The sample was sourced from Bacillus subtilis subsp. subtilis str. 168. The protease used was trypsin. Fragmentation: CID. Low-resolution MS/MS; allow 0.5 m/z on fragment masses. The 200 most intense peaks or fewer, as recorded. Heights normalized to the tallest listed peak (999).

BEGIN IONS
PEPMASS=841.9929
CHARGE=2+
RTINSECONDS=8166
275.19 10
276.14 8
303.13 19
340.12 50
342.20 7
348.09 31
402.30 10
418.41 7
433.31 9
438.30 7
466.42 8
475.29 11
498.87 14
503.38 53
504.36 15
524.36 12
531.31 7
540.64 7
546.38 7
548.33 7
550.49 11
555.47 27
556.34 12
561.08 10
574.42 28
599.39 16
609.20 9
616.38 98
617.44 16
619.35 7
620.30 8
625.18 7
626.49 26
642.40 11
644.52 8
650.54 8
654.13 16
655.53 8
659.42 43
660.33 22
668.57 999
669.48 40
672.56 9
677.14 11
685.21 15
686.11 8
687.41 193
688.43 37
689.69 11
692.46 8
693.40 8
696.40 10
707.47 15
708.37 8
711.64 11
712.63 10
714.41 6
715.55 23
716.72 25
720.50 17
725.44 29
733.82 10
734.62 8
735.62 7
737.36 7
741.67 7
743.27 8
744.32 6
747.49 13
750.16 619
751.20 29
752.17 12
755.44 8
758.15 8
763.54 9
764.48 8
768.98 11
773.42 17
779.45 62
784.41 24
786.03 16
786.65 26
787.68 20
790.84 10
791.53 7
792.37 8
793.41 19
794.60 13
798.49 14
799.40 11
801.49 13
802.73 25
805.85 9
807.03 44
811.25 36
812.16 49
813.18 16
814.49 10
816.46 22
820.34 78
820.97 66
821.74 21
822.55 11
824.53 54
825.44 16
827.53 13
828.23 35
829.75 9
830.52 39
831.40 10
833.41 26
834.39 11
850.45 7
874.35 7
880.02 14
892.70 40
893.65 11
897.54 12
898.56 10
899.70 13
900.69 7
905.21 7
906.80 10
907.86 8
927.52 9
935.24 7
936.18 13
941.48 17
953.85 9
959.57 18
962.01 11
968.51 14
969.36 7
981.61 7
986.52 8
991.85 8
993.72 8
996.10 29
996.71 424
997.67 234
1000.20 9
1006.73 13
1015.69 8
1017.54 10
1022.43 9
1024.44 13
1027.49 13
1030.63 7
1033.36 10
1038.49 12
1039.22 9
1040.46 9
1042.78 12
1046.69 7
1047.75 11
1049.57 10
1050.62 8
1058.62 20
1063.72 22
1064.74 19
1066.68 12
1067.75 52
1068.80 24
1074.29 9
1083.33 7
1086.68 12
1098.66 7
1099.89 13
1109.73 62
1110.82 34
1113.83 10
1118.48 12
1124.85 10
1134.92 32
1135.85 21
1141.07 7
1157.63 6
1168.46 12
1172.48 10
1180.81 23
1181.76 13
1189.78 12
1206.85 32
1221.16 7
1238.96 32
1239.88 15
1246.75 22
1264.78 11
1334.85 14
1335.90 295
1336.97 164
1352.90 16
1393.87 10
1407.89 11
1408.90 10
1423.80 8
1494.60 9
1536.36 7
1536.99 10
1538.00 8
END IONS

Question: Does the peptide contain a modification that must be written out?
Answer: No modification to report.

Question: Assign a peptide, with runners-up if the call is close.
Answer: {"ALYPELPIAVINLEK": 0.99}

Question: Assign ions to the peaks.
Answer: 503.38: y4, 504.36: y4 iso1, 555.47: y10++, 574.42: b5, 616.38: y5, 617.44: y5 iso1, 659.42: a6, 668.57: y12++, 687.41: b6, 688.43: b6 iso1, 715.55: y6, 750.16: y13++, 784.41: b7, 786.65: y7, 996.71: y9, 997.67: y9 iso1, 1067.75: b10, 1068.80: b10 iso1, 1109.73: y10, 1110.82: y10 iso1, 1180.81: b11, 1181.76: b11 iso1, 1238.96: y11, 1239.88: y11 iso1, 1335.90: y12, 1336.97: y12 iso1

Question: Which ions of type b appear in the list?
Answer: b5, b6, b7, b10 and b11.

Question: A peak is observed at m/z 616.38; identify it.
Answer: The peak at m/z 616.38 belongs to y5, i.e. the last 5 residues (INLEK), charge 1+.

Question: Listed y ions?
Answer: y4, y5, y6, y7, y9, y10, y11, y12 and y13.